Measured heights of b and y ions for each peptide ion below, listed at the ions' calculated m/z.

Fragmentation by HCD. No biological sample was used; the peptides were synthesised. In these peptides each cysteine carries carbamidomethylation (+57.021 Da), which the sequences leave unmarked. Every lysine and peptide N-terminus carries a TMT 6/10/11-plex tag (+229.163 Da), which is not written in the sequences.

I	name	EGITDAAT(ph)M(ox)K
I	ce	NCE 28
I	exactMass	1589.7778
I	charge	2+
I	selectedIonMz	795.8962
Peak M/Z Relative annotation
1 745.393 100 b5
2 523.311 54 y2
3 529.318 28 b3
4 376.276 27 y1
5 359.213 26 b1
6 846.399 21 y5
7 887.467 17 b7
8 816.430 15 b6
9 630.366 14 b4
10 416.234 11 b2
11 1062.474 6 y7
12 1232.579 4 y9
13 704.325 3 y3
14 775.362 3 y4
END

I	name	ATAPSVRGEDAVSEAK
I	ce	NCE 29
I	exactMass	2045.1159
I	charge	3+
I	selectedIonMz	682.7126
Peak M/Z Relative annotation
1 607.322 100 b10++
2 833.493 37 y6
3 873.465 17 y15++
4 663.387 13 y4
5 800.412 13 b14++
6 456.777 10 b7++
7 787.423 10 y13++
8 447.313 7 y2
9 473.292 7 b3
10 549.809 7 b9++
11 301.207 3 b1
12 692.375 3 b12++
13 948.520 3 y7
14 1134.584 3 y9
END

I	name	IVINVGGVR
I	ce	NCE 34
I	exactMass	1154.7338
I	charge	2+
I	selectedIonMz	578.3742
Peak M/Z Relative annotation
1 343.254 100 b1
2 175.119 87 y1
3 813.494 57 y8
4 442.323 46 b2
5 669.450 34 b4
6 882.561 27 b7
7 555.407 24 b3
8 714.426 24 y7
9 601.342 16 y6
10 768.518 16 b5
11 981.629 13 b8
12 388.230 12 y4
13 825.540 11 b6
14 487.299 8 y5
15 331.209 4 y3
16 274.187 3 y2
END

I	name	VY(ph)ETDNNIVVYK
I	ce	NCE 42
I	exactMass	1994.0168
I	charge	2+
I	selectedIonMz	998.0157
Peak M/Z Relative annotation
1 376.276 100 y1
2 539.339 97 y2
3 329.239 88 b1
4 638.407 60 y3
5 917.385 53 b5
6 1145.471 53 b7
7 572.268 42 b2
8 701.311 35 b3
9 737.476 33 y4
10 1031.428 23 b6
11 802.359 17 b4
12 1258.555 13 b8
13 850.560 9 y5
14 964.603 6 y6
15 1357.624 5 b9
16 1078.646 4 y7
END

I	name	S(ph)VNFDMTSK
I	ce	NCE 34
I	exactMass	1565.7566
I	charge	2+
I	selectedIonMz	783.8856
Peak M/Z Relative annotation
1 695.396 100 y4
2 376.276 77 y1
3 463.308 59 y2
4 564.355 46 y3
5 397.169 44 b1
6 810.423 32 y5
7 1071.534 24 y7
8 957.491 23 y6
9 872.375 14 b5
10 1170.603 14 y8
11 610.280 11 b3
END

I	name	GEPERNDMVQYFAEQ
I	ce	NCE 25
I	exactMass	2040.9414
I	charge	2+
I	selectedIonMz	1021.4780
Peak M/Z Relative annotation
1 948.443 100 b14++
2 883.922 50 b13++
3 848.404 45 b12++
4 774.869 29 b11++
5 884.415 27 y7
6 416.234 17 b2
7 693.338 17 b10++
8 1027.501 15 b7
9 147.076 10 y1
10 494.225 8 y4
11 514.254 7 b7++
12 657.288 7 y5
13 1257.609 7 b9
14 1385.668 7 b10
15 276.119 6 y2
16 347.156 5 y3
17 629.308 5 b9++
18 642.330 5 b4
19 785.346 4 y6
20 1015.455 4 y8
21 1548.731 4 b11
22 1626.722 4 y13
23 1158.541 3 b8
24 1400.626 3 y11
25 579.774 2 b8++
26 1695.800 2 b12
27 1766.837 2 b13
28 287.192 1 b1
29 798.431 1 b5
30 912.474 1 b6
END

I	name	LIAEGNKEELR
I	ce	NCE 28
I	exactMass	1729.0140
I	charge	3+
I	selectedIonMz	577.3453
Peak M/Z Relative annotation
1 288.203 100 y2
2 721.916 96 b9++
3 537.809 49 y7++
4 175.119 32 y1
5 657.395 26 b8++
6 343.254 21 b1
7 778.458 21 b10++
8 694.391 20 y10++
9 656.418 16 b4
10 592.874 14 b7++
11 637.849 13 y9++
12 417.246 12 y3
13 456.338 11 b2
14 527.375 10 b3
15 602.330 4 y8++
16 713.440 3 b5
17 452.277 2 y5++
18 509.298 2 y6++
19 546.288 2 y4
END